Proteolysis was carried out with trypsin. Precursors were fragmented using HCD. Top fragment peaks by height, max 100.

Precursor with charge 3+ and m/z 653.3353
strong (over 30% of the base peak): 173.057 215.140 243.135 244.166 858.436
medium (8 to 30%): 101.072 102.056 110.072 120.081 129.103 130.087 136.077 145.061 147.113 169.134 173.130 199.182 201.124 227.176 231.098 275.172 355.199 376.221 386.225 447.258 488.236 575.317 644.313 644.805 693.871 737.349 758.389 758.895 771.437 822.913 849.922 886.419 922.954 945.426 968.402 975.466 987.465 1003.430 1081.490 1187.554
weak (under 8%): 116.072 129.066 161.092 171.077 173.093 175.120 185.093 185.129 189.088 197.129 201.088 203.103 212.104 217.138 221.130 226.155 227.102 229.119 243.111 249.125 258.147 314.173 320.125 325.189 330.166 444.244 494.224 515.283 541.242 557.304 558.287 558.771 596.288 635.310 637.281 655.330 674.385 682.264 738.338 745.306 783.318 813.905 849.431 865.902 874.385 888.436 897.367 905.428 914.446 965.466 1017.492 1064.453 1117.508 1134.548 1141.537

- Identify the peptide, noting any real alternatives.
  LEAEEGRN(deam)SLSPVQATQK 0.99

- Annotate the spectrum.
  m/z 147.113: y1
m/z 275.172: y2
m/z 376.221: y3
m/z 447.258: y4
m/z 575.317: y5
m/z 674.385: y6
m/z 771.437: y7
m/z 386.225: y7++
m/z 693.871: y13++
m/z 758.389: y14++
m/z 822.913: y15++
m/z 858.436: y16++
m/z 922.954: y17++
m/z 243.135: b2
m/z 314.173: b3
m/z 494.224: b9++
m/z 1187.554: b11
m/z 129.103: y1-H2O
m/z 130.087: y1-NH3
m/z 258.147: y2-NH3
m/z 557.304: y5-H2O
m/z 558.287: y5-NH3
m/z 813.905: y15-H2O++
m/z 849.431: y16-H2O++
m/z 849.922: y16-NH3++
m/z 914.446: y17-NH3++
m/z 215.140: a2
m/z 169.134: int PV-CO
m/z 173.093: int AT
m/z 173.130: int SL-CO
m/z 185.093: int SP
m/z 197.129: int PV
m/z 201.088: int EA
m/z 201.124: int SL
m/z 325.189: int PVQ
m/z 101.072: Imm-Q
m/z 102.056: Imm-E
m/z 758.895: y14++ 13C

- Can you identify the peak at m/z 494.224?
  Ion: b9++. m/z: 494.224. Corresponds to the first 9 residues (LEAEEGRNS), charge 2+.

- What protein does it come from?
  Ladinin-1 (LAD1, O00515), residues 113 to 130.

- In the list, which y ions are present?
  y1, y2, y3, y4, y5, y6, y7, y13, y14, y15, y16 and y17.